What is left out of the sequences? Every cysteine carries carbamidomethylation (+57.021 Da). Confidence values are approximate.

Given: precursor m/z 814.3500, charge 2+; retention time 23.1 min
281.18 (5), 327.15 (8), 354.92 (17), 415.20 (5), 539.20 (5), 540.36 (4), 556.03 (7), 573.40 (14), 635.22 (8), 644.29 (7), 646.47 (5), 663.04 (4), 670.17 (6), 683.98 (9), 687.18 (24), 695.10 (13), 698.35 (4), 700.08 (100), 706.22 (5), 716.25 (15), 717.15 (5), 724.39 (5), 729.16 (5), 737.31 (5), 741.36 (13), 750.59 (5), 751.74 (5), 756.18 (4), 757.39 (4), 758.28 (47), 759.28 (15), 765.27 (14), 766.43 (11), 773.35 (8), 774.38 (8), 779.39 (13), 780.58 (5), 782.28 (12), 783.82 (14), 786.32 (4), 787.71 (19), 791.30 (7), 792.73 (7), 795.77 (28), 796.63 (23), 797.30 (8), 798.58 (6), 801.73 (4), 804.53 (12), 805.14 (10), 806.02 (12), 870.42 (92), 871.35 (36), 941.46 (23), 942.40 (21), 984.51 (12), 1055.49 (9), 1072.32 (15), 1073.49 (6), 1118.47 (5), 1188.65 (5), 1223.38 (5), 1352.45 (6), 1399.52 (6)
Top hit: NDPNDMAPEAPAEEK, 99%
Chemical formula: C66H102N18O28S
Precursor error: +1.4 ppm
Matched intensity: 55%
Bond coverage: 10 of 14
From protein: Uncharacterized protein (B2M23_17510, A0AAC9QWT1)
Species: Eubacterium limosum
Measured neutral mass: 1626.685 Da
Order not fixed by the main ion series: N1-D2, N4-D5, P11-A12, E14-K15
Annotated peaks: 573.40 [y5] | 644.29 [y6 +A] | 773.35 [y7 +E] | 870.42 [y8 +P] | 941.46 [y9 +A] | 1072.32 [y10 +M] | 700.08 [y13++ +PND] | 327.15 [b3 +NDP] | 687.18 [b6 +NDM] | 758.28 [b7 +A] | 984.51 [b9 +PE] | 1055.49 [b10 +A] | 1223.38 [b12 +PA] | 1352.45 [b13 +E] | 539.20 [b5-NH3] | 670.17 [b6-NH3] | 741.36 [b7-NH3] | 805.14 [parent-H2O++] | 759.28 [b7 M+1] | 871.35 [y8 M+1] | 1073.49 [y10 M+1]

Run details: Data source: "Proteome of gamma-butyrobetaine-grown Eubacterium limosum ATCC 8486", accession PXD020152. Sample origin: Eubacterium limosum. Conditions of this sample: strain: ATCC 8486; genome: CP019962.1; material: cells; treatment: gamma-butyrobetaine as growth substrate; dose: 50 mM; medium: defined anaerobic low salt medium. Protease used: trypsin. The spectra were recorded on Orbitrap Fusion. Low-resolution MS/MS; allow 0.5 m/z on fragment masses.